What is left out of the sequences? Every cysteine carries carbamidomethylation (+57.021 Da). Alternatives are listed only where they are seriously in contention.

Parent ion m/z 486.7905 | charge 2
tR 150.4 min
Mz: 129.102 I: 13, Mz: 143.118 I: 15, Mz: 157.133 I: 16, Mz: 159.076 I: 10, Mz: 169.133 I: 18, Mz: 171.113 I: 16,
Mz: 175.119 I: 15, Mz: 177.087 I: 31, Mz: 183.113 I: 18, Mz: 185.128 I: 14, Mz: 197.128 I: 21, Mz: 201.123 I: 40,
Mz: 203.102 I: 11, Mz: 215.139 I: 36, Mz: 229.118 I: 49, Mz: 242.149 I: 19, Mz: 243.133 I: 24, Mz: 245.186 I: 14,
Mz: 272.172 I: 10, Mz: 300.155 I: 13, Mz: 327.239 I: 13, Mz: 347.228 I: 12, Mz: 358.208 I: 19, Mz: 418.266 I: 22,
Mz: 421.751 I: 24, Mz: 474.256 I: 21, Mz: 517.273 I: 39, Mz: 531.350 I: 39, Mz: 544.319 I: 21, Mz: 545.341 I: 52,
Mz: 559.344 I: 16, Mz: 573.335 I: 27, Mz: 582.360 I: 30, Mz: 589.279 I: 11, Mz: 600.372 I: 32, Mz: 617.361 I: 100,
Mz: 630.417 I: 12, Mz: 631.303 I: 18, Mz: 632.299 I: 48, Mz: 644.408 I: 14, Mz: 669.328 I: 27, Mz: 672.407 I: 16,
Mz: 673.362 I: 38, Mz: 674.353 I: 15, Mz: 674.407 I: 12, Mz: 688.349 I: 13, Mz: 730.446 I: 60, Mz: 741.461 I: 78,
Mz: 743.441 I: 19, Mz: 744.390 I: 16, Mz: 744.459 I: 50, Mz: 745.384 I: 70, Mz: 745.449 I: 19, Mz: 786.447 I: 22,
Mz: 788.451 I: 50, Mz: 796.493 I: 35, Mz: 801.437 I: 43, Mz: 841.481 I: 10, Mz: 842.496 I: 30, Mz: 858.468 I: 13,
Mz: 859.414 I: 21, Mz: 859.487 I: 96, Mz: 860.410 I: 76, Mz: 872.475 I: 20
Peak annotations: 129.102 (y1-H2O) | 201.123 (a2) | 229.118 (b2) | 418.266 (y4) | 531.350 (y5) | 630.417 (y6) | 744.459 (y7) | 841.481 (y8-H2O) | 859.487 (y8)
Leading candidate: LDNVISLAK [0.99]
PTMs: none
Formula: C43H77N11O14
Calculated monoisotopic mass: 971.5651 Da
Precursor mass error: +1.3 ppm
Bond coverage: 5 of 8
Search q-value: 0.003
Protein: Glycine--tRNA ligase (glyQS, A0A0V8RSJ9)
Observed mass: 971.566 Da

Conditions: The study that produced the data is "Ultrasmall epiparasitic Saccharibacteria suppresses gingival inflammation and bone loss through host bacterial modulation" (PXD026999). The material is from Schaalia odontolytica. Recorded for this sample: material: cell wall; medium: brain heart infusion (BHI) broth; time: 24 h growth; extract: mutanolysin-released cell wall proteins. Proteins were digested with trypsin. Tandem mass spectra were obtained on Orbitrap Fusion.